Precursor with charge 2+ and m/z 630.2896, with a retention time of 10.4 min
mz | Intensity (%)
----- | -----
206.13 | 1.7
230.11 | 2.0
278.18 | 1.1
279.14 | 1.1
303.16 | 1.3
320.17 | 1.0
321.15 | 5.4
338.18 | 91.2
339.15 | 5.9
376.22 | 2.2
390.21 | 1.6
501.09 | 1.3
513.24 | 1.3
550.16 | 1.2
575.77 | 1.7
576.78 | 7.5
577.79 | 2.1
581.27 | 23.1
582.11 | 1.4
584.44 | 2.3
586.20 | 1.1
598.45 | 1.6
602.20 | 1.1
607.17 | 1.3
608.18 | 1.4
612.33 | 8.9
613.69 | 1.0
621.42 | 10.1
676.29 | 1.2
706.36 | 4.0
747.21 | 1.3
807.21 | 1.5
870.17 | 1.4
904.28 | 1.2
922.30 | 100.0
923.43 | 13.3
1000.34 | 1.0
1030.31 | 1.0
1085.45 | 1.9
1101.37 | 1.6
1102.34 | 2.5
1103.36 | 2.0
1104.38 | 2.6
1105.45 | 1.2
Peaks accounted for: 338.18 y2 | 706.36 b4 | 922.30 b6 | 321.15 y2-NH3 | 621.42 precursor-H2O²⁺ | 923.43 b6 iso1
Sequence: (+229.16)-C(+57.02)C(+57.02)GVTDYR
Confidence: firm, 99%
Modifications: a TMT 6/10/11-plex tag on the N-terminus, carbamidomethylation on C1 and carbamidomethylation on C2 | Chemical formula: C48[13C]4H83N14[15N]O17S2 | Monoisotopic mass: 1258.5637 Da | Intensity explained: 70% | Backbone bonds with an ion: 2 of 7 | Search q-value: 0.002 | From protein: Tetraspanin-6 (TSPAN6, O43657) | Precursor neutral mass: 1258.565 Da | Peptide ends: one end was not made by the enzyme

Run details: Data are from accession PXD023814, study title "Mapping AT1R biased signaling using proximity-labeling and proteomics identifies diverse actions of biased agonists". The sample comes from Homo sapiens. Conditions of this sample: material: cells (streptavidin-enriched proximity-labeled proteins); genotype: doxycycline-inducible AT1R-APEX overexpression; extract: biotin-streptavidin enrichment; method: TMT multiplexed labeling, Orbitrap. Peptides were generated by digestion with trypsin. Dissociation method: CID. Fragment tolerance: 0.5 m/z.